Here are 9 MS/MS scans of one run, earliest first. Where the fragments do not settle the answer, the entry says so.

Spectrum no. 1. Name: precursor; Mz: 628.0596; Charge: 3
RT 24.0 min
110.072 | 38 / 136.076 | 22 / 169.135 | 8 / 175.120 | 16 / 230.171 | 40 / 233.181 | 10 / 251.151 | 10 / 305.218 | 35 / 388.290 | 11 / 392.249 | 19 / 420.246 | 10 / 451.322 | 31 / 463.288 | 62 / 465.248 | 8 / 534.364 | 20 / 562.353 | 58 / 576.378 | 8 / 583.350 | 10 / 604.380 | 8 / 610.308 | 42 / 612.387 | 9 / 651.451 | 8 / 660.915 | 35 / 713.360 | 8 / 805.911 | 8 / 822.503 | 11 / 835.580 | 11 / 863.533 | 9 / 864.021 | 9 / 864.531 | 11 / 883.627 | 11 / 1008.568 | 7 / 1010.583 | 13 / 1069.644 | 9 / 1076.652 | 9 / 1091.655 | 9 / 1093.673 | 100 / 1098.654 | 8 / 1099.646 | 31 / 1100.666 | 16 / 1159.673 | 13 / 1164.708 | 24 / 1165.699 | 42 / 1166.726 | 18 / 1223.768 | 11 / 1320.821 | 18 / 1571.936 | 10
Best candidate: [TMTpro]-SAVPPGADK[TMTpro]K[TMTpro]
Confidence in the match: near certain, 99%
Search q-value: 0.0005; Stretches of unproven order: P5-D8
Matched peaks:
cleaved tag: 305.218
b1: 392.249
y1: 451.322
b2: 463.288
a3: 534.364
b3: 562.353
y6²⁺: 612.387
y7²⁺: 660.915
y2: 883.627
y6: 1223.768
y7: 1320.821

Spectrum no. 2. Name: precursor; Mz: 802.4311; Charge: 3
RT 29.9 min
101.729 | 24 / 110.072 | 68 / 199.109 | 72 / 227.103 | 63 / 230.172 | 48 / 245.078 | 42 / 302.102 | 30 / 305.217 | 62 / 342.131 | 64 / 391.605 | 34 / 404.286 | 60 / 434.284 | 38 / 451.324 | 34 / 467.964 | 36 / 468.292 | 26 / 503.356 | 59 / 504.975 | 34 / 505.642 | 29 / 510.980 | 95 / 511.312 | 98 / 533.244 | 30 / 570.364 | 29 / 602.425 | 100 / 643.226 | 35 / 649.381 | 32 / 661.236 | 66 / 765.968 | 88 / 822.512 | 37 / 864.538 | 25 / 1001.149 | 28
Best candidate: [TMTpro]-VVVHK[TMTpro]ETEITPEDGED
Confidence in the match: very likely, 90%
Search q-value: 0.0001; Stretches of unproven order: H4-E8, P11-D16
Matched peaks:
imm. H: 110.072
y2-H2O: 245.078
y3-H2O: 302.102
cleaved tag: 305.217
internal PED: 342.131
b1: 404.286
b2: 503.356
b3: 602.425
y6-H2O: 643.226
y6: 661.236
b8²⁺: 765.968
b9²⁺: 822.512

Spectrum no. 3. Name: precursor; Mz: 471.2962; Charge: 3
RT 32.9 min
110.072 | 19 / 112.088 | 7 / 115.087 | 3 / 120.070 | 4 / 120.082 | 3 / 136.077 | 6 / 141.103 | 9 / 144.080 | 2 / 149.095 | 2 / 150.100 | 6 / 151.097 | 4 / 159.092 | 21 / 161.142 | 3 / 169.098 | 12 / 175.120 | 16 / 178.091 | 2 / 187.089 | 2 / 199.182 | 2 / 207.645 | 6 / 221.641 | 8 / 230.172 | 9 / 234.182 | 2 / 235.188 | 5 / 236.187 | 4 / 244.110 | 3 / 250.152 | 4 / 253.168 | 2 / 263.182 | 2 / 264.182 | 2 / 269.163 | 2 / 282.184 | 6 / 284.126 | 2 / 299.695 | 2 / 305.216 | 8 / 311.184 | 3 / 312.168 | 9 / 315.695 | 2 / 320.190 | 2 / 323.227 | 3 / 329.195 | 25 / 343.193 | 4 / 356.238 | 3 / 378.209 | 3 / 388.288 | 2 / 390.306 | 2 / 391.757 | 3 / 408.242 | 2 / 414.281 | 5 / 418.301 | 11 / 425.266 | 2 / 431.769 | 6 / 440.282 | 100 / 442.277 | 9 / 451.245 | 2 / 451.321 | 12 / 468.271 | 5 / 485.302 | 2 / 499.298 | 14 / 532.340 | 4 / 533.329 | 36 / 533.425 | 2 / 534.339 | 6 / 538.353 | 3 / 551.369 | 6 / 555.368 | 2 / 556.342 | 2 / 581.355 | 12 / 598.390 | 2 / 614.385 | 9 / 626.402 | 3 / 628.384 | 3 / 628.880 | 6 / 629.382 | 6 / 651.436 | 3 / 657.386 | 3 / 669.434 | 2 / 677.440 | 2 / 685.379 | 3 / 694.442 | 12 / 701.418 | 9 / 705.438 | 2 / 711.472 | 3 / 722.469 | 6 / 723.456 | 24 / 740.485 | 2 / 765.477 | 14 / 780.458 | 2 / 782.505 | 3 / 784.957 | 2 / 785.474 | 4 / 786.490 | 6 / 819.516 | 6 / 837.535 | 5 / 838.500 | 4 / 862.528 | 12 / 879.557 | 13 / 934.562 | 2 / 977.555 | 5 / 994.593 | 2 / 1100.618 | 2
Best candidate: [TMTpro]-LDPALIRPGR
Confidence in the match: long shot, 30%
Competing matches: [TMTpro]-LDPALLRPGR [long shot, 30%]; [TMTpro]-IDPAILRPGR [long shot, 30%]; [TMTpro]-IDPALLRPGR [long shot, 15%]
Leucine and isoleucine cannot be told apart here.
Matched peaks (first sequence):
imm. R-NH3: 112.088
internal PA-CO: 141.103
internal PA: 169.098
y1: 175.120
internal PAL: 282.184
internal DPA: 284.126
y5²⁺: 299.695
cleaved tag: 305.216
y3-H2O: 311.184
y3-NH3: 312.168
y3: 329.195
y6²⁺: 356.238
a1: 390.306
y7²⁺: 391.757
b1: 418.301
y8-NH3²⁺: 431.769
y8²⁺: 440.282
y4-NH3: 468.271
y4: 485.302
b2: 533.329
internal PALIR: 551.369
y5-NH3: 581.355
y5: 598.390
y6-NH3: 694.442
b4: 701.418
y6: 711.472
y7-NH3: 765.477
y7: 782.505
y8-NH3: 862.528
y8: 879.557
y9-NH3: 977.555
y9: 994.593

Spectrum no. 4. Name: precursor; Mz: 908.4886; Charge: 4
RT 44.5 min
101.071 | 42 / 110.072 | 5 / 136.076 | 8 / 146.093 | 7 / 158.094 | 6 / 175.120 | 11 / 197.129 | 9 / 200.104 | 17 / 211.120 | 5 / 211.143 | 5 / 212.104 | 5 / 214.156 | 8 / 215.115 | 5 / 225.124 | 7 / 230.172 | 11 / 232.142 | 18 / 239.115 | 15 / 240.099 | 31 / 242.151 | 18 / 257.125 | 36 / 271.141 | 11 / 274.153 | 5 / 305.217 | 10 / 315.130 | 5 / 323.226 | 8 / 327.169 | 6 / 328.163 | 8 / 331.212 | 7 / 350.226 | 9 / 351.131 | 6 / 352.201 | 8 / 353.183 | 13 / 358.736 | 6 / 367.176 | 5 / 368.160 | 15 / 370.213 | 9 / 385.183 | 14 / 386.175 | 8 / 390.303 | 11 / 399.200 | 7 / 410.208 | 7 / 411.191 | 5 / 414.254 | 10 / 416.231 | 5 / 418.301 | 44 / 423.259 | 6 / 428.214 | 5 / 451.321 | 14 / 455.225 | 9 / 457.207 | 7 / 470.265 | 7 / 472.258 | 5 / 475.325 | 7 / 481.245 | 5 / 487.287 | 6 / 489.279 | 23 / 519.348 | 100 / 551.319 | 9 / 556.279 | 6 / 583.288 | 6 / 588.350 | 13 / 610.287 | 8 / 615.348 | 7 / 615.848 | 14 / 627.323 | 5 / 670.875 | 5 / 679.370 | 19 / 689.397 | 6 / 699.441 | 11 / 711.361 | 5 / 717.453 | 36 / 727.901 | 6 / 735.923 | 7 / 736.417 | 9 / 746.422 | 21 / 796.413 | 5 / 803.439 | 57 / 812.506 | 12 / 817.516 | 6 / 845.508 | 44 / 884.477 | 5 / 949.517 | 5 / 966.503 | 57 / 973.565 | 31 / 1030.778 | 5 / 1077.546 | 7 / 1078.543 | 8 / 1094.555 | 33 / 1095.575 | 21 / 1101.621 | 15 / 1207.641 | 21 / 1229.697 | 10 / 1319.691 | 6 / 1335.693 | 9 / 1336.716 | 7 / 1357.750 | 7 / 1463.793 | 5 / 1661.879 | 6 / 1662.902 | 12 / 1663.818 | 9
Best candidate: [TMTpro]-ITPTQQQQQIQLDAQAAQQLQYGGTVGTVGR
Confidence in the match: near certain, 99%
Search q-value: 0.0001; Stretches of unproven order: P3-T4, I10-Q18, G27-T28
Matched peaks:
imm. Q: 101.071
imm. Y: 136.076
y1-NH3: 158.094
y1: 175.120
internal AQ: 200.104
internal QI-CO: 214.156
y2-NH3: 215.115
y2: 232.142
internal QI: 242.151
internal QQ: 257.125
internal AQA: 271.141
cleaved tag: 305.217
internal DAQ: 315.130
internal PTQ: 327.169
internal AQQ: 328.163
y3: 331.212
internal QQI: 370.213
internal QQQ: 385.183
a1: 390.303
internal QAAQ: 399.200
y4-H2O: 414.254
b1: 418.301
internal TPTQ: 428.214
internal PTQQ: 455.225
internal IQLD: 470.265
y5-NH3: 472.258
y5: 489.279
b2: 519.348
internal PTQQQ: 583.288
y6: 588.350
y7: 689.397
b4-H2O: 699.441
b4: 717.453
y8: 746.422
y9: 803.439
a5: 817.516
b5: 845.508
y10: 966.503
b6: 973.565
y11-NH3: 1077.546
y11-NH3+i: 1078.543
y11: 1094.555
b7: 1101.621
y12: 1207.641
b8: 1229.697
y13: 1335.693
b9: 1357.750

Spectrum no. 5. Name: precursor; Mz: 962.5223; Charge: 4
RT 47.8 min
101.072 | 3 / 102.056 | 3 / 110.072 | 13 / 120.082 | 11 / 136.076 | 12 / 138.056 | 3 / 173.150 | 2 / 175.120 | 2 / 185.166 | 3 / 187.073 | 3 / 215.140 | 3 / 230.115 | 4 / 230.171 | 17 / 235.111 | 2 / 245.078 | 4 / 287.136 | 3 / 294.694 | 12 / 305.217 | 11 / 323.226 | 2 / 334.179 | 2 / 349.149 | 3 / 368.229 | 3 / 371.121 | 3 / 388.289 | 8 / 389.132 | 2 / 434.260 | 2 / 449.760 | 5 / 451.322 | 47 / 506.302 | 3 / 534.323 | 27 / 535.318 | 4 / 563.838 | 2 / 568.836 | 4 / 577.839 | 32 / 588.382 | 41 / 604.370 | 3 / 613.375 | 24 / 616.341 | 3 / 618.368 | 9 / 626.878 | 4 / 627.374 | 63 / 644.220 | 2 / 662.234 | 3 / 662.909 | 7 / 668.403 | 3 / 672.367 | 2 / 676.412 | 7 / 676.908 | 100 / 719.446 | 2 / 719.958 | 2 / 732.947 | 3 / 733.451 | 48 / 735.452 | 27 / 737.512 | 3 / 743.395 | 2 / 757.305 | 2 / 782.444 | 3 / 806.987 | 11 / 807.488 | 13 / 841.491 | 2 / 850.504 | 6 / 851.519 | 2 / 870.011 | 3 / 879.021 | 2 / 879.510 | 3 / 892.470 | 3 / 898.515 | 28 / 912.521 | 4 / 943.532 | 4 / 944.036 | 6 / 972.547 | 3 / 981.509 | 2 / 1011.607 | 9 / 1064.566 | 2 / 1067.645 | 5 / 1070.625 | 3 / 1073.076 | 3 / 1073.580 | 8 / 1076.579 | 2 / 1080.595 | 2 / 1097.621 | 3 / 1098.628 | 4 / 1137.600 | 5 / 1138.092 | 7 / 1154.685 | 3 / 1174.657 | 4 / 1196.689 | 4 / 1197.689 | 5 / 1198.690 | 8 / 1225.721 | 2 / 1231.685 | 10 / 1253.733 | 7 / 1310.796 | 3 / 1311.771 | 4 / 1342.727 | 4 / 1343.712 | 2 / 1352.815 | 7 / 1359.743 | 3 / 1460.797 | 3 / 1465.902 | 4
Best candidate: [TMTpro]-K[TMTpro]NTDSVVIFSGEGSDELTQGYIYFHK[TMTpro]
Confidence in the match: near certain, 99%
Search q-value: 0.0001; Stretches of unproven order: N2-D4, G13-D15
Matched peaks:
imm. Q: 101.072
imm. E: 102.056
imm. H: 110.072
imm. F: 120.082
imm. Y: 136.076
internal GE: 187.073
internal LT: 215.140
internal TQ: 230.115
internal FS: 235.111
internal DE: 245.078
internal TQG: 287.136
y2²⁺: 294.694
cleaved tag: 305.217
internal GYI: 334.179
y3²⁺: 368.229
internal EGSD: 389.132
y4²⁺: 449.760
y1: 451.322
y5²⁺: 506.302
b4²⁺: 534.323
b5-H2O²⁺: 568.836
b5²⁺: 577.839
y2: 588.382
y7²⁺: 616.341
b6-H2O²⁺: 618.368
b6²⁺: 627.374
b7-NH3²⁺: 668.403
b7²⁺: 676.908
b8²⁺: 733.451
y3: 735.452
b1: 737.512
b9²⁺: 806.987
b9²⁺+i: 807.488
b10-H2O²⁺: 841.491
b10²⁺: 850.504
b11-H2O²⁺: 870.011
b11²⁺: 879.021
y4: 898.515
b12²⁺: 943.532
b12²⁺+i: 944.036
y14²⁺: 981.509
y5: 1011.607
b15-NH3²⁺: 1064.566
b4: 1067.645
b15²⁺: 1073.076
b16²⁺: 1137.600
b16²⁺+i: 1138.092
b5: 1154.685
y6: 1174.657
y7: 1231.685
b6: 1253.733
y8-NH3: 1342.727
b7: 1352.815
y8: 1359.743
y9: 1460.797
b8: 1465.902

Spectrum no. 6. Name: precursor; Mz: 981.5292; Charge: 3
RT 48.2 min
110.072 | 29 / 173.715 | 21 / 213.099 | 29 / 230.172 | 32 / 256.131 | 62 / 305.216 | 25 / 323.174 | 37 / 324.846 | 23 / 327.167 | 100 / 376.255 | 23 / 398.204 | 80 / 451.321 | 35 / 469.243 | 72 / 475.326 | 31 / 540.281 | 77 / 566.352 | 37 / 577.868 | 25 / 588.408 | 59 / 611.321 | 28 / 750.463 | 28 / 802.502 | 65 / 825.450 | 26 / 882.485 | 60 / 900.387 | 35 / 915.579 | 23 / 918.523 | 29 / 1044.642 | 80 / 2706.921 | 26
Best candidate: [Acetyl]-AAAAAAAAVGDPQPPQPEAPAQGLALDK[TMTpro]
Confidence in the match: very likely, 90%
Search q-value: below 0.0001; Stretches of unproven order: A1-A3, V9-Q13, P14-L24, A25-L26
Matched peaks:
b3: 256.131
cleaved tag: 305.216
internal PQP: 323.174
b4: 327.167
b5: 398.204
y1: 451.321
b6: 469.243
b7: 540.281
y2: 566.352
b8: 611.321
y4: 750.463
y15²⁺: 918.523

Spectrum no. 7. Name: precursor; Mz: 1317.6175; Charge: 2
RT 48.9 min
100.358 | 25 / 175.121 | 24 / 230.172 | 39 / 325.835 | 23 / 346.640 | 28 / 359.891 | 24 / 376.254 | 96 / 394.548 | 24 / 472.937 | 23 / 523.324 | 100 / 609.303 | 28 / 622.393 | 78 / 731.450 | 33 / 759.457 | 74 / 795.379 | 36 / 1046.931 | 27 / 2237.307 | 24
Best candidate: [TMTpro]-AFVHWYVGEGMEEGEFSEAR
Confidence in the match: very likely, 90%
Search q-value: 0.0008; Stretches of unproven order: W5-E15, F16-A19
Matched peaks:
y1: 175.121
b1: 376.254
b2: 523.324
y5: 609.303
b3: 622.393
b4: 759.457

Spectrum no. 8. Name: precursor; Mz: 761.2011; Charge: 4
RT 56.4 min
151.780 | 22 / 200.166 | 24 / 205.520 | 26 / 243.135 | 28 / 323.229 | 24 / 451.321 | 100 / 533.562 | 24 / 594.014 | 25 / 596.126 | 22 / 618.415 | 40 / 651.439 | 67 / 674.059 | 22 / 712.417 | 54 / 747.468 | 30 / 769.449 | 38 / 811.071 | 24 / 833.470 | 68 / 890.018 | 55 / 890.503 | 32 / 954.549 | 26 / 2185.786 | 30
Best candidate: [TMTpro]-LSLEEDK[TMTpro]NQLQLELESLK[TMTpro]
Confidence in the match: very likely, 90%
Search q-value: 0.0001; Stretches of unproven order: L1-L3, E5-K7, Q11-E15, S16-L17
Matched peaks:
internal LE: 243.135
y1: 451.321
b3: 618.415
y3: 651.439
b7²⁺: 712.417
b4: 747.468
b8²⁺: 769.449
b9²⁺: 833.470
b10²⁺: 890.018

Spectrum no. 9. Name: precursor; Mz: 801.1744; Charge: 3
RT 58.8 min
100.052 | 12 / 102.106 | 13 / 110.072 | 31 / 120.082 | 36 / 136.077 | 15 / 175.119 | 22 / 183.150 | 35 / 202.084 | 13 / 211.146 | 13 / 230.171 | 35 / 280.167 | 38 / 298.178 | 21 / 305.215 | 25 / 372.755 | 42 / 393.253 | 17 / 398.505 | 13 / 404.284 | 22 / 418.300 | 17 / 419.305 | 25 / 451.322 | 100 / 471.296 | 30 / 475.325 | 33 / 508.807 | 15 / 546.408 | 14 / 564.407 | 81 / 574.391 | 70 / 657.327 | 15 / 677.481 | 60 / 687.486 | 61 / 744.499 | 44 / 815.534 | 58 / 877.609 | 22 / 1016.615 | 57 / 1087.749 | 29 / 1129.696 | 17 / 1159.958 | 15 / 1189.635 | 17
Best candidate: [TMTpro]-VAVLGASGGIGQPLSLLLK[TMTpro]
Confidence in the match: near certain, 99%
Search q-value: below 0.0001; Stretches of unproven order: L4-G5, S7-G9, G11-Q12, P13-L14, S15-L17
Matched peaks:
internal PL-CO: 183.150
internal SGG: 202.084
internal PL: 211.146
internal PLS-H2O: 280.167
internal PLS: 298.178
cleaved tag: 305.215
b1: 404.284
y1: 451.322
b2: 475.325
y2: 564.407
b3: 574.391
b5: 744.499
b6: 815.534
y5: 877.609
b9: 1016.615
y7: 1087.749
b10: 1129.696

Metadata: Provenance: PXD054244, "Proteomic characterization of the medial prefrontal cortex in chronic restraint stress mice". In terms of species, the sample is from Mus musculus. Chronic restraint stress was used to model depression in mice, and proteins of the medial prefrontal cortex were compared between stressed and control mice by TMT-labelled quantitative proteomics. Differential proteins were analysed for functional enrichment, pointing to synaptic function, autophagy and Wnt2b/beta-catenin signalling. Sample conditions: material: medial prefrontal cortex. Protein cleavage by trypsin. Instrument for these spectra: Orbitrap Fusion Lumos.